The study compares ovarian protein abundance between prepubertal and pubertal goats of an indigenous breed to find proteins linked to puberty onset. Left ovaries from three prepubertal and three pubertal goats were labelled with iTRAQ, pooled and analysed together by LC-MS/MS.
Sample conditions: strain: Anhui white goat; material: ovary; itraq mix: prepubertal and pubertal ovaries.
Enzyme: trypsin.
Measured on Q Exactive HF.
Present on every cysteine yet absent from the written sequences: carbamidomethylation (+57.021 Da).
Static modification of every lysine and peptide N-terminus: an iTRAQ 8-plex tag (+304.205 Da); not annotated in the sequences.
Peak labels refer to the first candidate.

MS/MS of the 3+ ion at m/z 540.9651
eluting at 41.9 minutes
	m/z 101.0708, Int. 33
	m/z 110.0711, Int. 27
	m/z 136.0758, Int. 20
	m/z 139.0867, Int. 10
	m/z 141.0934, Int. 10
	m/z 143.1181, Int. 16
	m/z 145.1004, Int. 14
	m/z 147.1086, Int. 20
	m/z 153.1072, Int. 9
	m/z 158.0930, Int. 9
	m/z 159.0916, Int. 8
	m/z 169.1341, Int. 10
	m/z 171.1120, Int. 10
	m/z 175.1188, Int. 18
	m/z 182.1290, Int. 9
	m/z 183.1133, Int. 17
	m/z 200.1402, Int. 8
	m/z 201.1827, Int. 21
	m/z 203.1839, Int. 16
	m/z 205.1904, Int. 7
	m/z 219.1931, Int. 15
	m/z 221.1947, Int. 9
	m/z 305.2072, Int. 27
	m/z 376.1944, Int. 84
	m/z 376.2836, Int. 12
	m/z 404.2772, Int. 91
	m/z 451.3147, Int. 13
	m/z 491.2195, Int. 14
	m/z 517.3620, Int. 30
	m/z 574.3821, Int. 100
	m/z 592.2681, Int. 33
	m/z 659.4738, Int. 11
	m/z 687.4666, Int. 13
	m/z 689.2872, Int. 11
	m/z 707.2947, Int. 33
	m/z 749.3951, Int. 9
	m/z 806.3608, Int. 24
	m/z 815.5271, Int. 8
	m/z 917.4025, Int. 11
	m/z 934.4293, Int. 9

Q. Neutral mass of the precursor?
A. 1619.873 Da, i.e. (m/z − 1.00728) × 3.

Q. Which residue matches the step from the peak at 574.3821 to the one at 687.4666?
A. The match is leucine or isoleucine (L/I): gap 113.0845, residue mass 113.0841.

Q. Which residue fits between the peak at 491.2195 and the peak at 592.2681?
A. Peak-to-peak difference 101.0486; matches threonine (T), residue mass 101.0477.

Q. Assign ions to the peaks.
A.
175.12: y1 +R
376.19: y4 +GSG
491.22: y5 +D
592.27: y6 +T
707.29: y7 +D
806.36: y8 +V
934.43: y9 +Q
404.28: b1 +V
517.36: b2 +L
574.38: b3 +G
687.47: b4 +I
815.53: b5 +Q
158.09: y1-NH3
689.29: y7-H2O
917.40: y9-NH3
376.28: a1
659.47: a4
143.12: int(LG-CO)
171.11: int(LG)
101.07: Imm-Q

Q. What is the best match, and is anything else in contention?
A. VLGIQVDTDGSGR
Confidence in the match: very high, 99%

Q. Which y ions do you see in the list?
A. y1, y4, y5, y6, y7, y8 and y9.

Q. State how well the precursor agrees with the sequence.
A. The calculated m/z is 540.9668, so the error is -3.1 ppm.

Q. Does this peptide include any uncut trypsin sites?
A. The peptide contains none.